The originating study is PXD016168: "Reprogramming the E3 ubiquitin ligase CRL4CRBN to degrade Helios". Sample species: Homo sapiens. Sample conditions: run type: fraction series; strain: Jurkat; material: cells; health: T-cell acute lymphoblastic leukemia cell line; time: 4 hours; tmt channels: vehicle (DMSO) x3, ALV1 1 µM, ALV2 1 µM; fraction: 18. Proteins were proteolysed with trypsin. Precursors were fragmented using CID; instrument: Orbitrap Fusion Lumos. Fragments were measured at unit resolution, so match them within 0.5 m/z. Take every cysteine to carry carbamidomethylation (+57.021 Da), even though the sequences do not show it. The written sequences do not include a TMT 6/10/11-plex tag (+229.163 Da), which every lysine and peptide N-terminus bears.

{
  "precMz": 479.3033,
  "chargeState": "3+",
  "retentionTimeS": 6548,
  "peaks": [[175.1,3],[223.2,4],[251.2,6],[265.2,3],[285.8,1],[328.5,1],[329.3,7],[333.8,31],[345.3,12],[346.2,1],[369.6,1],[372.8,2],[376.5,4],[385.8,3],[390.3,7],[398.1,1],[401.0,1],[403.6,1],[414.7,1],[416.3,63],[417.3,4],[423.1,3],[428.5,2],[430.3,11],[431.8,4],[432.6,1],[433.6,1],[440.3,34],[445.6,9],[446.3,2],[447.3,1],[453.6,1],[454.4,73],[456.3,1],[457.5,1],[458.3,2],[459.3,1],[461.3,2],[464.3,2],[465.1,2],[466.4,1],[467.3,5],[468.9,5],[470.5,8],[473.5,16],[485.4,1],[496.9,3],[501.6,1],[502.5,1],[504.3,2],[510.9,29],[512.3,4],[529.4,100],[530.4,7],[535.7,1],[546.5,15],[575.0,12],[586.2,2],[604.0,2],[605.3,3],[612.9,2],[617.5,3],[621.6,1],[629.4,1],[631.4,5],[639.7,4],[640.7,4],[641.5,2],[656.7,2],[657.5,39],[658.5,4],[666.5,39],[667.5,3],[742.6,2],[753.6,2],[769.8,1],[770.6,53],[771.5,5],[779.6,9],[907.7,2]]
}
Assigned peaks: 175.1 = y1, 333.8 = y6++, 345.3 = y3, 385.8 = b5++, 390.3 = y7++, 416.3 = y4, 417.3 = y4 isotope, 430.3 = b2, 445.6 = b6-H2O++ or y8-H2O++, 454.4 = y8++ or b6++, 473.5 = precursor-H2O+++, 510.9 = b7++, 529.4 = y5 or b3, 546.5 = b8++, 575.0 = b9++, 631.4 = b10++, 657.5 = b4, 658.5 = b4 isotope, 666.5 = y6, 667.5 = y6 isotope, 770.6 = b5, 771.5 = b5 isotope, 779.6 = y7
Peptide: SLVQLHLAGLR (confident, 99%)
Modifications: only the fixed ones; Molecular formula: C62[13C]4H115N18[15N]O16; Calculated monoisotopic mass: 1434.8874 Da; Intensity explained: 76%; Bond coverage: 7 of 10; Residues whose order the peaks leave open: S1-L2, V3-Q4, H6-L7